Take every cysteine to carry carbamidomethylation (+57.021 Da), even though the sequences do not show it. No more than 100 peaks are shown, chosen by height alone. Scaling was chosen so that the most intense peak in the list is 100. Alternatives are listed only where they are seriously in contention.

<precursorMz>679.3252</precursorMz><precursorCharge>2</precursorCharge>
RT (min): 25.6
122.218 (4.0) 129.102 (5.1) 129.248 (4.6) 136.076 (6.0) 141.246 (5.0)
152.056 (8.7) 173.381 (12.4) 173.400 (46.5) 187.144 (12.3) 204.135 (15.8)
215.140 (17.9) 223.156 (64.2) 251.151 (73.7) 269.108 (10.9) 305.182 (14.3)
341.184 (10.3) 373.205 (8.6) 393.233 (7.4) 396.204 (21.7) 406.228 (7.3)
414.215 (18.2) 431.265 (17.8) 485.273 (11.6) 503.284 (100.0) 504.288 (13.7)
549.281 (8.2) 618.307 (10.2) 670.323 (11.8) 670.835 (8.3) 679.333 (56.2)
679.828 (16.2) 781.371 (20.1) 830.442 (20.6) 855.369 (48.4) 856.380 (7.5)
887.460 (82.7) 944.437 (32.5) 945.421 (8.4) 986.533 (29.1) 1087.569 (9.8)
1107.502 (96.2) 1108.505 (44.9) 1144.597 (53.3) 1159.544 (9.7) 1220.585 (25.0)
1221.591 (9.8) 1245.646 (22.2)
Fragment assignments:
y2: 204.14
y3: 305.18
y4: 406.23
y5: 503.28
y6: 618.31
y7: 781.37
y8: 944.44
y9: 1107.50
y10: 1220.59
b2: 251.15
b3: 414.22
b6: 855.37
y1-H2O: 129.10
y5-H2O: 485.27
b3-H2O: 396.20
a2: 223.16
p-H2O²⁺: 670.32
imm. Y: 136.08
y5+i: 504.29
y9+i: 1108.51
y10+i: 1221.59
Top candidate: HLYYYDPTTGK
How sure: 99%
Modified residues: none
Molecular formula: C64H88N14O19
Theoretical neutral mass: 1356.6350 Da
Precursor mass error: +0.6 ppm
Share of listed intensity explained: 57%
Source protein: Putative transcriptional regulator YvhJ (yvhJ, A0A0D8FXJ1)
Residues: 236-246
Observed mass: 1356.636 Da
Stretches of unproven order: G10-K11

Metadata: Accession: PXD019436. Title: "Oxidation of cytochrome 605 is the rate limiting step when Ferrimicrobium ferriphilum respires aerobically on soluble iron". The sample derives from Ferrimicrobium acidiphilum DSM 19497. Recorded for this sample: run type: fraction series; strain: DSM 19497; material: cells; fraction: basic reverse phase fraction 08. Digestion enzyme: trypsin. Data were collected with HCD fragmentation on Orbitrap Fusion.